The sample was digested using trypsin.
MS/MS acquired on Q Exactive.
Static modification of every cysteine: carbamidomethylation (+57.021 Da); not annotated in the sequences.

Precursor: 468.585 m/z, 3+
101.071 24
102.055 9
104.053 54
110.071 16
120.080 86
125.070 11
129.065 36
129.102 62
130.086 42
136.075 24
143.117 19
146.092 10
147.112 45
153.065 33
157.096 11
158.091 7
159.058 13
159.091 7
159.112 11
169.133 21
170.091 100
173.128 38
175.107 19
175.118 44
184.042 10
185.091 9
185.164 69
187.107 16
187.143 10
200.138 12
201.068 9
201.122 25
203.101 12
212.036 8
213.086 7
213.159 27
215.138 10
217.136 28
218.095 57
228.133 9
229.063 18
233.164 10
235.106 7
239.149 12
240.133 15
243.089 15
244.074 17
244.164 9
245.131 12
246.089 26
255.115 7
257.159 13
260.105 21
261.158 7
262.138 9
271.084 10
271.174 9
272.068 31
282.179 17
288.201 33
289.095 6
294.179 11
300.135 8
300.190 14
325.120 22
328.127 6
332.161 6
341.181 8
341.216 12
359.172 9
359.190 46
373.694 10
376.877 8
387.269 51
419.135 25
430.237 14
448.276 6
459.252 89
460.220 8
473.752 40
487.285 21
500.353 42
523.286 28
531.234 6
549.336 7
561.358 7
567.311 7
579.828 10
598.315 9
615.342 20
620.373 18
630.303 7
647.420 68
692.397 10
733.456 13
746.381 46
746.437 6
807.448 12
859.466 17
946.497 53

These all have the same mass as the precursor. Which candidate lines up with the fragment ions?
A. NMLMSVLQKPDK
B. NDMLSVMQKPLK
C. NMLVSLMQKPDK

C fits best. Matching the b and y ions to the spectrum gives 9 for A, 1 for B and 14 for C.

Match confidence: 99%
Assigned peaks: 129.10 (y1-18); 218.10 (a2); 104.05 (M immonium); 946.50 (y8); 746.38 (y6); 359.19 (y3); 147.11 (y1); 130.09 (y1-17); 473.75 (y8^2+); 246.09 (b2); 101.07 (Q immonium); 487.29 (y4); 615.34 (y5); 229.06 (b2-17); 282.18 (int(LVS-18)); 859.47 (y7); 430.24 (y7^2+); 300.19 (int(LVS)); 373.69 (y6^2+); 579.83 (y10^2+); 359.17 (b3); 598.32 (y5-17); 262.14 (y2); 460.22 (int(SLMQ)); 341.18 (y3-18); 332.16 (int(SLM))